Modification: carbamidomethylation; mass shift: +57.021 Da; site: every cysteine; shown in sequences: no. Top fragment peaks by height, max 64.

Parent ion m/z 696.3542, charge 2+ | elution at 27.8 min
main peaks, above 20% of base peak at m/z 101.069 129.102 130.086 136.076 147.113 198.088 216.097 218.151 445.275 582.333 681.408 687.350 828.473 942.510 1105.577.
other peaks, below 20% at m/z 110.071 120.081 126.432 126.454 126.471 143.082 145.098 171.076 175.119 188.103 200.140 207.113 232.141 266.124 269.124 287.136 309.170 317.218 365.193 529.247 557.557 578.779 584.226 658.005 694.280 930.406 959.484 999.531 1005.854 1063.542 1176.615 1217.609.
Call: QSAYNFVHQVAK [almost certain]
PTMs: none | Chemical formula: C63H94N18O18 | Calculated monoisotopic mass: 1390.6993 Da | Error: -3.9 ppm | Bond coverage: 10 of 11 | From protein: Uncharacterized protein (SMACR_03280, A0A8S9A1M6) | Organism: Sordaria macrospora | Precursor neutral mass: 1390.694 Da
Fragment assignments: y1 at 147.113, y2 at 218.151, y3 at 317.218, y4 at 445.275, y5 at 582.333, y6 at 681.408, y7 at 828.473, y8 at 942.510, y9 at 1105.577, y10 at 1176.615, b2 at 216.097, b3 at 287.136, y1-18 at 129.102, y1-17 at 130.086, y2-18 at 200.140, b2-18 at 198.088, b3-18 at 269.124, b6-17 at 694.280, b8-17 at 930.406, b9-18^2 at 529.247, b10-18^2 at 578.779, a1 at 101.069, a2 at 188.103, precursor-18^2 at 687.350, int(HQ) at 266.124, int(VHQ) at 365.193, imm H at 110.071, imm F at 120.081, imm Y at 136.076

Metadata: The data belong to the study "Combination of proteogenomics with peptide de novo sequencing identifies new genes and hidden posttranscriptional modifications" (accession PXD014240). This sample is of Sordaria macrospora origin. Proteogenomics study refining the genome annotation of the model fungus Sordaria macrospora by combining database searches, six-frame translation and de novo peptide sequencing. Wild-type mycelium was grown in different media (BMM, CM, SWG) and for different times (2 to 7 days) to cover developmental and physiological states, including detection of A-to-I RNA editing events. Conditions of this sample: strain: R19027 (wild type); genotype: wild type; genome: PRJNA391581; material: mycelium; time: 7 days; medium: BMM liquid medium; method: trypsin digestion, pH 8. Digestion of the proteins employed trypsin.